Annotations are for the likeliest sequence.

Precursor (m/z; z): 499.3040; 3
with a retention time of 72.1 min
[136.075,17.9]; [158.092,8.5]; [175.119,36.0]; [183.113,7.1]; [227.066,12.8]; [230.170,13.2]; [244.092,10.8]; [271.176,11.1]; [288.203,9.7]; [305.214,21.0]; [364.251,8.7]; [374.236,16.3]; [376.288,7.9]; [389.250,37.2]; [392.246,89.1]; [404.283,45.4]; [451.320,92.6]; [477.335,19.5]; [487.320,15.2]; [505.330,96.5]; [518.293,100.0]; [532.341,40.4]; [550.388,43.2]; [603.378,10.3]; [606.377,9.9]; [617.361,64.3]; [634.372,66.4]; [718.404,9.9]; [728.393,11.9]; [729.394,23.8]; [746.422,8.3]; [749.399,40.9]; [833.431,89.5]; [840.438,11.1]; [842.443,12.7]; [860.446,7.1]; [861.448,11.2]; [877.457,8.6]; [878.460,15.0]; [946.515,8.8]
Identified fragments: {"whole tag": 305.21, "a1": 376.29, "b1": 404.28, "y1": 451.32, "b2": 532.34, "y2": 550.39, "b3": 603.38, "b4": 718.40, "b5": 833.43, "b6": 946.52}
Likeliest peptide: [+304.2071]-VQADDLVK[+304.2071] (99%)
Mods: a TMTpro tag on the N-terminus and a TMTpro tag on K8; Theoretical neutral mass: 1494.8903 Da; Share of listed intensity explained: 32%; Protein's organism: Mus musculus; Neutral mass: 1494.890 Da; Order not fixed by the main ion series: none

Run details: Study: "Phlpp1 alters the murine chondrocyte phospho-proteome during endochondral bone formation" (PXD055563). Biological source: Mus musculus. The sample: material: chondrocytes; extract: total protein (unenriched); fraction: 02. Digestion of the proteins employed trypsin. The instrument was Orbitrap Fusion Lumos.